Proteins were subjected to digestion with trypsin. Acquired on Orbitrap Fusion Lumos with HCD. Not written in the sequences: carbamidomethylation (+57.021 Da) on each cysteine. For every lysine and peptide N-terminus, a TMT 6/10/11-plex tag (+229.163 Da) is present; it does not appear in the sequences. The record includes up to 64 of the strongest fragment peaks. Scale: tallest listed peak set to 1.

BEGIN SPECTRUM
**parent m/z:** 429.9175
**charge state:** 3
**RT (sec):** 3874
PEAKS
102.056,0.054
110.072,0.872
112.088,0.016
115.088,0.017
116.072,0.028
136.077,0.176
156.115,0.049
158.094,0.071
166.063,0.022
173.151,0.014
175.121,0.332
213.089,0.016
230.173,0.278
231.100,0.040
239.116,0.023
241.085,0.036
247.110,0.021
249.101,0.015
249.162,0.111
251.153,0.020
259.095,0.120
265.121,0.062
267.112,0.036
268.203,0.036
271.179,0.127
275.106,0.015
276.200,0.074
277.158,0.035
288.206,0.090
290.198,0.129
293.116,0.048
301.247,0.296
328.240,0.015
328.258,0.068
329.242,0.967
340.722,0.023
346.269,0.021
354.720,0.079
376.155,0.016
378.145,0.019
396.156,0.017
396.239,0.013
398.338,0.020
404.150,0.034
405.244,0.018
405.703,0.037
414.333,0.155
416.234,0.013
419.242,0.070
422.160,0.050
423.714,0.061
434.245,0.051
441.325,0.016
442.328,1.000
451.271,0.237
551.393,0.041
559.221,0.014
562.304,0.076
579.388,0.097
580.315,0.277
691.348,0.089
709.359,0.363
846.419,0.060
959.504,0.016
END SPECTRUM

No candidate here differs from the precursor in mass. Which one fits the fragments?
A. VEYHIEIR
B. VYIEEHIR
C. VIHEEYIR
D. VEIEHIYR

C = VIHEEYIR. Ion types: b and y; matched: 4 for A, 4 for B, 14 for C and 5 for D.

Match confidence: very high
Fragment assignments: 102.056 immonium E | 110.072 immonium H | 112.088 immonium R-NH3 | 136.077 immonium Y | 158.094 y1-NH3 | 175.121 y1 | 230.173 intact tag | 231.100 internal EE-CO | 239.116 internal HE-CO | 241.085 internal EE-H2O | 249.101 internal HE-H2O | 249.162 internal YI-CO | 251.153 internal IH | 259.095 internal EE | 265.121 internal EY-CO | 267.112 internal HE | 271.179 y2-NH3 | 275.106 internal EY-H2O | 277.158 internal YI | 288.206 y2 | 290.198 b3++ | 293.116 internal EY | 301.247 a1 | 329.242 b1 | 354.720 b4++ | 378.145 internal HEE-H2O | 396.156 internal HEE | 404.150 internal EEY-H2O | 414.333 a2 | 419.242 b5++ | 422.160 internal EEY | 423.714 y6++ | 434.245 y3-NH3 | 442.328 b2 | 451.271 y3 | 551.393 a3 | 559.221 internal HEEY | 562.304 y4-H2O | 579.388 b3 | 580.315 y4 | 691.348 y5-H2O | 709.359 y5 | 846.419 y6 | 959.504 y7